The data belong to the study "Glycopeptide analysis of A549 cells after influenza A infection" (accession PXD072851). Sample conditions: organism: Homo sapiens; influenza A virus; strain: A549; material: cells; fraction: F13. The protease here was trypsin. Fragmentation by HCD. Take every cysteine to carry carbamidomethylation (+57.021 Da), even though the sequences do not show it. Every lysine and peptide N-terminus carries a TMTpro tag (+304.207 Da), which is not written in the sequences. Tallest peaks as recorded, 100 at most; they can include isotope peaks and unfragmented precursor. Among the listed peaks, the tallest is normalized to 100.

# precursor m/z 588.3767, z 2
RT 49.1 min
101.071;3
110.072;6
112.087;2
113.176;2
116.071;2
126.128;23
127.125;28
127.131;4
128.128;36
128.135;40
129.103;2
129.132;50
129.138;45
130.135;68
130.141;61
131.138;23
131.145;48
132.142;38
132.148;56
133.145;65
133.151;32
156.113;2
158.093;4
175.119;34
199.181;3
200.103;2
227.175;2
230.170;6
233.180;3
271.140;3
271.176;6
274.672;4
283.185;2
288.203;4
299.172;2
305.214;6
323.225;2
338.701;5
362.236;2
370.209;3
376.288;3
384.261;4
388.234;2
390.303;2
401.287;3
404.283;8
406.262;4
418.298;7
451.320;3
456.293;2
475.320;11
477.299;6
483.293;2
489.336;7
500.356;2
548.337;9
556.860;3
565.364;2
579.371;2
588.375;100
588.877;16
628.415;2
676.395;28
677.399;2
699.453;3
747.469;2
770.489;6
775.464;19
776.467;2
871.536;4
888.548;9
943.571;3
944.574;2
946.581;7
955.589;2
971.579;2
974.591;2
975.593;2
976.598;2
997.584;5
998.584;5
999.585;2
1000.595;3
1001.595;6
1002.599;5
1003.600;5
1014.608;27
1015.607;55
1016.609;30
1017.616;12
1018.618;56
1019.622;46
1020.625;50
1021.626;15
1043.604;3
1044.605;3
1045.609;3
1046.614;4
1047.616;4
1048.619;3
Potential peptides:
* TAAQVLIR [99%]
Mods: only the fixed ones
Elemental formula: C46[13C]7H95N13[15N]2O14
Theoretical neutral mass: 1174.7358 Da
Precursor mass error: +2.5 ppm
Share of listed intensity explained: 66%
Protein: Aldo-keto reductase family 1 member B10 (AKR1B10, O60218)
Protein positions: 244-251
Measured neutral mass: 1174.739 Da
Matched peaks: 175.119 y1+ | 288.203 y2+ | 401.287 y3+ | 500.356 y4+ | 628.415 y5+ | 699.453 y6+ | 770.489 y7+ | 406.262 b1+ | 477.299 b2+ | 548.337 b3+ | 676.395 b4+ | 775.464 b5+ | 888.548 b6+ | 158.093 y1-NH3+ | 271.176 y2-NH3+ | 384.261 y3-NH3+ | 747.469 a5+ | 579.371 prec-H2O++ | 588.375 prec++ | 271.140 AAQ internal | 299.172 AQV internal | 370.209 AAQV internal | 101.071 imm. Q | 112.087 imm. R-NH3 | 305.214 tag ion | 126.128 reporter ion | 127.125 reporter ion | 127.131 reporter ion | 128.128 reporter ion | 128.135 reporter ion | 129.132 reporter ion | 129.138 reporter ion | 130.135 reporter ion | 130.141 reporter ion | 131.138 reporter ion | 131.145 reporter ion | 132.142 reporter ion | 132.148 reporter ion | 133.145 reporter ion | 133.151 reporter ion | 588.877 prec++ isotope | 677.399 b4+ isotope | 776.467 b5+ isotope